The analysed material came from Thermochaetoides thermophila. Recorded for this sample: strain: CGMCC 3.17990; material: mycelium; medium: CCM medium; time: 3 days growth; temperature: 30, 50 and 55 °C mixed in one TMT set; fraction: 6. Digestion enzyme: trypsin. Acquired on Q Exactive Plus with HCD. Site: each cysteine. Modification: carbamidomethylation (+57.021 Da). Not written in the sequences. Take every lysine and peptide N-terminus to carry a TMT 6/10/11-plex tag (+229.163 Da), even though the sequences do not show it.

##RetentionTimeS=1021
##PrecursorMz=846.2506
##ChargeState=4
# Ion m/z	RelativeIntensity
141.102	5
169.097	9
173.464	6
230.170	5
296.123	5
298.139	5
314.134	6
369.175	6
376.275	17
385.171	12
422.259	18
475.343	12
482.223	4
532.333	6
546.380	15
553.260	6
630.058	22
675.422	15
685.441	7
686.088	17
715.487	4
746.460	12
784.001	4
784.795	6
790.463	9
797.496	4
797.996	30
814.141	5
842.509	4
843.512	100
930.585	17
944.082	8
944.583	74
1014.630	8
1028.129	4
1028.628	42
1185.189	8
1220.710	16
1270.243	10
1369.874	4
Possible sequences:
- KQPAEKPQPPVPAPSEAVPAEAVK	almost certain
Formula: C143[13C]16H261N33[15N]4O42
Monoisotopic mass: 3380.9843 Da
Precursor error: -3.3 ppm
Cleavages seen: 13 of 23
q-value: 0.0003
Protein match: Mitochondrial intermembrane space import and assembly protein 40 (CTHT_0064920, G0SG38)
Taxon: Chaetomium thermophilum
Neutral mass: 3380.973 Da
Annotated peaks:
843.51  y(6)
944.58  b(11)^2
1028.63  b(13)^2
798.00  b(8)^2
630.06  b(11)^3
422.26  y(6)^2
376.28  y(1)
686.09  b(13)^3
1220.71  b(17)^2
546.38  y(3)
675.42  y(4)
385.17  internal APSE
746.46  y(5)
475.34  y(2)
1270.24  b(18)^2
169.10  internal PA
790.46  b(16)^3
1185.19  b(16)^2
685.44  b(6)^2
553.26  internal PAPSEA
314.13  internal PSE
369.18  internal PAEA
532.33  b(8)^3
298.14  internal PAE
296.12  internal PSE-18
814.14  b(17)^3
230.17  intact tag
141.10  internal PA-28
715.49  b(2)
482.22  internal PAPSE
1369.87  b(6)